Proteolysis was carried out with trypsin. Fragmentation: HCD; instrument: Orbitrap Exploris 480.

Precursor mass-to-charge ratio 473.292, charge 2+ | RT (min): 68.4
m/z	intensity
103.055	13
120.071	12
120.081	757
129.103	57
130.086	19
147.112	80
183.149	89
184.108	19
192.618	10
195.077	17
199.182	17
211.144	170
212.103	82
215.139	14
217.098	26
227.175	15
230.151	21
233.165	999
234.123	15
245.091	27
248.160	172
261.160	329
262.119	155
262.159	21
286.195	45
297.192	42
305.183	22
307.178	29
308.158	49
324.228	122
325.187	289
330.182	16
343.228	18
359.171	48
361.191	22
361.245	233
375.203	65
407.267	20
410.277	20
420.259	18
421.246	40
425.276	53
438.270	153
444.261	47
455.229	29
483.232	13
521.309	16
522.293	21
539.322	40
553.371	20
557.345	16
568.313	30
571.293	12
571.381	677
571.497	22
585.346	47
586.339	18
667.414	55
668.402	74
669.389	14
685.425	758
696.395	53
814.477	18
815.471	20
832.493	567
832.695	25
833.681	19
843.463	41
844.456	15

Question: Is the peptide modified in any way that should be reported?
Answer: The answer is no.

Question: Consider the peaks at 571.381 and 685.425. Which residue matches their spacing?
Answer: Subtraction gives 114.044, which matches the residue mass of asparagine (N) (114.043).

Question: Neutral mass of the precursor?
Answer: It comes to 944.569 Da, via (m/z − 1.00728) × 2.

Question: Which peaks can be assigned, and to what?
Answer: y1 147.112 | y2 248.160 | y3 361.245 | y5 571.381 | y5++ 286.195 | y6 685.425 | y7 832.493 | b2 261.160 | b3 375.203 | y1-H2O 129.103 | y1-NH3 130.086 | y2-H2O 230.151 | y5-H2O 553.371 | y6-H2O 667.414 | y6-NH3 668.402 | y7-H2O 814.477 | y7-NH3 815.471 | b4-NH3 455.229 | b5-NH3 568.313 | a2 233.165 | PI-CO internal 183.149 | NP-CO internal 184.108 | II-CO internal 199.182 | PI internal 211.144 | NP internal 212.103 | IT internal 215.139 | II internal 227.175 | FN-CO internal 234.123 | FN internal 262.119 | PII internal 324.228 | NPI internal 325.187 | FNP internal 359.171 | PIIT internal 425.276 | NPII internal 438.270 | Imm-F 120.081

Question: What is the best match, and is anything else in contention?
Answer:
1. IFNPIITK 99%

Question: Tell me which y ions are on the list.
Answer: y1, y2, y3, y5, y6 and y7.